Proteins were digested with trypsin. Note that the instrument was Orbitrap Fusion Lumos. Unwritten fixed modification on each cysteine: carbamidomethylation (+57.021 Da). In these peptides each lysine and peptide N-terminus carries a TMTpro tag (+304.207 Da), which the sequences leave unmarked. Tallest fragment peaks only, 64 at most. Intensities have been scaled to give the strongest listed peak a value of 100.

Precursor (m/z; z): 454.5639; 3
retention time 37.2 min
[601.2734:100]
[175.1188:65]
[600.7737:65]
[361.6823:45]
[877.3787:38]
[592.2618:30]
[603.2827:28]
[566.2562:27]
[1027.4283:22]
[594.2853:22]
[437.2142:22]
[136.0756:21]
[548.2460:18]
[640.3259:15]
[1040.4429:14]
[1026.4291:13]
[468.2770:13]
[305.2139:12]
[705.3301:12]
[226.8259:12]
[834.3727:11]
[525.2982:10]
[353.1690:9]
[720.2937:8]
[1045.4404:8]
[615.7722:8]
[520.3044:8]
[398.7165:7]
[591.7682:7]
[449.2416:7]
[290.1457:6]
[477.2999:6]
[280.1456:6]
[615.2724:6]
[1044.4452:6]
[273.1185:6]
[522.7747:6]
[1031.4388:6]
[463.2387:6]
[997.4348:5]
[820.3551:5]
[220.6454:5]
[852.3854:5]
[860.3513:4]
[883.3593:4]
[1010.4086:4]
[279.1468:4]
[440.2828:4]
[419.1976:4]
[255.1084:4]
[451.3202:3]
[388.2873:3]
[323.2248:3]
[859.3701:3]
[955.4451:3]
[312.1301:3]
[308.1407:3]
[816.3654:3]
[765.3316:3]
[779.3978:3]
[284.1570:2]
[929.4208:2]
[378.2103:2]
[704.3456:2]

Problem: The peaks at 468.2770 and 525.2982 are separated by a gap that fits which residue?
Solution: Gap 57.0212: glycine (G), residue mass 57.0215.

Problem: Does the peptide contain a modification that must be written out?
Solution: None to report.

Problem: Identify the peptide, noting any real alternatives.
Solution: YGDREFDR
Confidence: 99%

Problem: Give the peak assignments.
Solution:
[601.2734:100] ?
[175.1188:65] y1
[600.7737:65] ?
[361.6823:45] y5^2
[877.3787:38] y7-NH3
[592.2618:30] ?
[603.2827:28] ?
[566.2562:27] y4
[1027.4283:22] ?
[594.2853:22] b7^2
[437.2142:22] y3
[136.0756:21] Imm-Y
[548.2460:18] y4-H2O
[640.3259:15] b3
[1040.4429:14] ?
[1026.4291:13] ?
[468.2770:13] b1
[305.2139:12] tag ion
[705.3301:12] y5-NH3
[226.8259:12] ?
[834.3727:11] ?
[525.2982:10] b2
[353.1690:9] y5-NH3^2
[720.2937:8] ?
[1045.4404:8] ?
[615.7722:8] ?
[520.3044:8] ?
[398.7165:7] b4^2
[591.7682:7] ?
[449.2416:7] ?
[290.1457:6] y2
[477.2999:6] ?
[280.1456:6] ?
[615.2724:6] ?
[1044.4452:6] ?
[273.1185:6] y2-NH3
[522.7747:6] ?
[1031.4388:6] ?
[463.2387:6] b5^2
[997.4348:5] ?
[820.3551:5] y6-NH3
[220.6454:5] ?
[852.3854:5] ?
[860.3513:4] ?
[883.3593:4] ?
[1010.4086:4] ?
[279.1468:4] ?
[440.2828:4] a1
[419.1976:4] y6^2
[255.1084:4] ?
[451.3202:3] ?
[388.2873:3] ?
[323.2248:3] ?
[859.3701:3] ?
[955.4451:3] ?
[312.1301:3] ?
[308.1407:3] ?
[816.3654:3] ?
[765.3316:3] ?
[779.3978:3] b4-NH3
[284.1570:2] ?
[929.4208:2] ?
[378.2103:2] ?
[704.3456:2] y5-H2O